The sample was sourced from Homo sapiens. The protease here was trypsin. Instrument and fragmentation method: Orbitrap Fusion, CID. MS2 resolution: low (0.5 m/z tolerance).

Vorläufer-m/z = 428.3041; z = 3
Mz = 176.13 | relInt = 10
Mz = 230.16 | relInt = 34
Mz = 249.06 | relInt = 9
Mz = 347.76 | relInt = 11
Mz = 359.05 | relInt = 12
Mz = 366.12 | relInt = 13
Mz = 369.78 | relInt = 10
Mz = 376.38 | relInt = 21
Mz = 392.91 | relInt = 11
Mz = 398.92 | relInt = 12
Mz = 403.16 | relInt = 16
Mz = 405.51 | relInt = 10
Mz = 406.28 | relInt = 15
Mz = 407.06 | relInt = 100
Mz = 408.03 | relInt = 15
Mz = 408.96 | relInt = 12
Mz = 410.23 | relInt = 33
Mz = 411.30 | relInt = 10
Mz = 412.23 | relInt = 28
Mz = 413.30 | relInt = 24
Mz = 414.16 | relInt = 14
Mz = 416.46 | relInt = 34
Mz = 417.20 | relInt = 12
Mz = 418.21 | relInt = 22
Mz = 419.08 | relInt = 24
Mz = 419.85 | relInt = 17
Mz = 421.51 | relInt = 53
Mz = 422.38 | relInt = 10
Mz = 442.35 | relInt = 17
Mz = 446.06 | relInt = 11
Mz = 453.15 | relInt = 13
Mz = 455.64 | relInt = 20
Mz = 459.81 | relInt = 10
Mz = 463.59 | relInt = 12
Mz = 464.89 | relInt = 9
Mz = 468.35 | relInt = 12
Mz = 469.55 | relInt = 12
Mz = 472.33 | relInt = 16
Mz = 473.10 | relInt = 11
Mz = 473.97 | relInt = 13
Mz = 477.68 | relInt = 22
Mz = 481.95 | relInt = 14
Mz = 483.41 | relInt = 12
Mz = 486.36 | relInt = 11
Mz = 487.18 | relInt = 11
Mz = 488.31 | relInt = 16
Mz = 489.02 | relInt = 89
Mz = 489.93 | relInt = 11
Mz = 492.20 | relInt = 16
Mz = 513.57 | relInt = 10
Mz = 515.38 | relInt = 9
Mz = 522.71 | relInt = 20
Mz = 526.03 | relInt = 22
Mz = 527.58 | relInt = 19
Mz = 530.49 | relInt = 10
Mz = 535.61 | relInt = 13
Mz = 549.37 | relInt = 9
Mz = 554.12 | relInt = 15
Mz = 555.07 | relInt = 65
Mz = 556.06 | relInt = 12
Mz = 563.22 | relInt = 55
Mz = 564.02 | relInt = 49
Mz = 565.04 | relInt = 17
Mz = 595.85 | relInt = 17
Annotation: 421.51 = y5^2; 442.35 = b2; 376.38 = b5^2; 555.07 = b6^2
Candidate peptides:
1) (tmt)-VIIPVK(tmt)R (leaning, 80%)
Neutral mass: 1281.890 Da